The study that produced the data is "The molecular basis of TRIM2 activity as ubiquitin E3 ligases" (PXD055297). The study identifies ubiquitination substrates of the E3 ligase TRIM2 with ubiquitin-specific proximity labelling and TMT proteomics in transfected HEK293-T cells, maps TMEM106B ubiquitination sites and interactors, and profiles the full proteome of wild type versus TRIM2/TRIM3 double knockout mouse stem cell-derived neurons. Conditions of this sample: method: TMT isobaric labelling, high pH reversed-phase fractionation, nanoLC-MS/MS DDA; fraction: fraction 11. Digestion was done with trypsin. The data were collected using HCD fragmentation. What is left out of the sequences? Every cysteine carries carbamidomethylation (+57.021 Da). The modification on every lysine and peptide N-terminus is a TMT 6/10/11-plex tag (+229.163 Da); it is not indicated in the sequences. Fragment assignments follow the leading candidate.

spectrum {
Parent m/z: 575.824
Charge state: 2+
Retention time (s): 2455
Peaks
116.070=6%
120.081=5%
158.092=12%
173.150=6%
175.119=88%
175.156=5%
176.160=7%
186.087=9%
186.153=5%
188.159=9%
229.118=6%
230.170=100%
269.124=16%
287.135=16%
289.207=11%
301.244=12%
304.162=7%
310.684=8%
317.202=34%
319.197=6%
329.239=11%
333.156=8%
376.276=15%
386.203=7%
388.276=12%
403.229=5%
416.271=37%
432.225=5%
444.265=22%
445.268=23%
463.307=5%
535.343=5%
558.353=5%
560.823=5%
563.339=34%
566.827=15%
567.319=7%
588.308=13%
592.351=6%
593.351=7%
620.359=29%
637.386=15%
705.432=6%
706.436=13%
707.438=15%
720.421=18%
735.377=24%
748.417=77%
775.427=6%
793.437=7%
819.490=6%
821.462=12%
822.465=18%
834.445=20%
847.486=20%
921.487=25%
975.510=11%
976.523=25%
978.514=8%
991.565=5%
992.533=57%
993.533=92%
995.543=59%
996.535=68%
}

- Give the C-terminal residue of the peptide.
  Arginine (R)

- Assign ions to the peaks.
  - y1, 175.12
- y2, 304.16
- y3, 403.23
- y5, 588.31
- y6, 735.38
- y7, 834.45
- b1, 317.20
- b2, 416.27
- b3, 563.34
- b4, 620.36
- b5, 748.42
- b6, 847.49
- b7, 976.52
- y1-NH3, 158.09
- y2-NH3, 287.14
- y3-NH3, 386.20
- a1, 289.21
- a2, 388.28
- a3, 535.34
- a5, 720.42
- a6, 819.49
- int. GQ, 186.09
- int. VE, 229.12
- int. FGQ, 333.16
- int. VFGQ, 432.23
- immonium F, 120.08
- whole tag, 230.17

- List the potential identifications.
  SVFGQVER
P(correct): 99%
Alternative assignments: none